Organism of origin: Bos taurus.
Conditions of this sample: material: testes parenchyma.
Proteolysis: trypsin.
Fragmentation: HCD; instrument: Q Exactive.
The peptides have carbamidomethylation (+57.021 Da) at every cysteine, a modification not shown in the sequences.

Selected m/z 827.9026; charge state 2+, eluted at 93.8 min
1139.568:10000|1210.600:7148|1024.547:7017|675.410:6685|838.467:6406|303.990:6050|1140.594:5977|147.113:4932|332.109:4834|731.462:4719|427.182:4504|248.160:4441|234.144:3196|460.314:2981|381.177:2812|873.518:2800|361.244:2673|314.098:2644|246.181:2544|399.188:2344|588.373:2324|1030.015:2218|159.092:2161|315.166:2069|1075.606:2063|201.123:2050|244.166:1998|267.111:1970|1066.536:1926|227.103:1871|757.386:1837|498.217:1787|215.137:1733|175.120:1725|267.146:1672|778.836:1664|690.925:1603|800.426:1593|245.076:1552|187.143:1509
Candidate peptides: {"EDSLADWYSQVITK": "almost certain, 99%"}
Theoretical neutral mass: 1653.7886 Da
Matched intensity: 60%
Backbone bonds with an ion: 12 of 13
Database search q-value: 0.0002
From protein: Bifunctional glutamate/proline--tRNA ligase (EPRS1, A0AAA9TMZ2)
Location: 1027-1040
Observed mass: 1653.791 Da
Order not fixed by the main ion series: E1-D2
Interpreted peaks:
| m/z | ion |
|---|---|
| 147.113 | y1+ |
| 159.092 | imm(W) |
| 187.143 | int(IT-CO) |
| 201.123 | int(SL) |
| 215.137 | int(IT) |
| 245.076 | b2+ |
| 248.160 | y2+ |
| 314.098 | b3-H2O+ |
| 315.166 | int(SQV) |
| 332.109 | b3+ |
| 361.244 | y3+ |
| 427.182 | b4-H2O+ |
| 460.314 | y4+ |
| 498.217 | b5-H2O+ |
| 588.373 | y5+ |
| 675.410 | y6+ |
| 838.467 | y7+ |
| 1024.547 | y8+ |
| 1139.568 | y9+ |
| 1210.600 | y10+ |